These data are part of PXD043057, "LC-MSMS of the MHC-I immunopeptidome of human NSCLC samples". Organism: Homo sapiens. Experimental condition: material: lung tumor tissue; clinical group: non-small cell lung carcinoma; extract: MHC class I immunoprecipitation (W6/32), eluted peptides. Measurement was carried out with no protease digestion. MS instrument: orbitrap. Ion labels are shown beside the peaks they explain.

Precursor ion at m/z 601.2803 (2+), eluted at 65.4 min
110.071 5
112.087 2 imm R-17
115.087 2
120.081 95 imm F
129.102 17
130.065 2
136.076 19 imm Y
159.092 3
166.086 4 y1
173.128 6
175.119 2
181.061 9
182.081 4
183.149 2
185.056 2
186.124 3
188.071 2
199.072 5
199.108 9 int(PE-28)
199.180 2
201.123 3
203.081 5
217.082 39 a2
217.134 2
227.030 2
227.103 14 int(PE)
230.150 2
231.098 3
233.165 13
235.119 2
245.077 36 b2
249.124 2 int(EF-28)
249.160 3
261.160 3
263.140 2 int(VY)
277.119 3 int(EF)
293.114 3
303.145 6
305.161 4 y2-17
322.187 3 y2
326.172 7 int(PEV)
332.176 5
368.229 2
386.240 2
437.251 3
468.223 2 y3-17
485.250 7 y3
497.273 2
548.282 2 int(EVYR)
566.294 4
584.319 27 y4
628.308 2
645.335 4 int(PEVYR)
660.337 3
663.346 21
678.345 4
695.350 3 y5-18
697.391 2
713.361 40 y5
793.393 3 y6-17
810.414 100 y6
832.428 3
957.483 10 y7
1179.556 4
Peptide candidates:
  DEFPEVYRF, 0.99
Modifications: none | Chemical formula: C57H76N12O17 | Error: +0.8 ppm | Explained intensity: 72% | Backbone bonds with an ion: 7 of 8 | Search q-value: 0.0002 | Species: Homo sapiens | Residues whose order the peaks leave open: D1-E2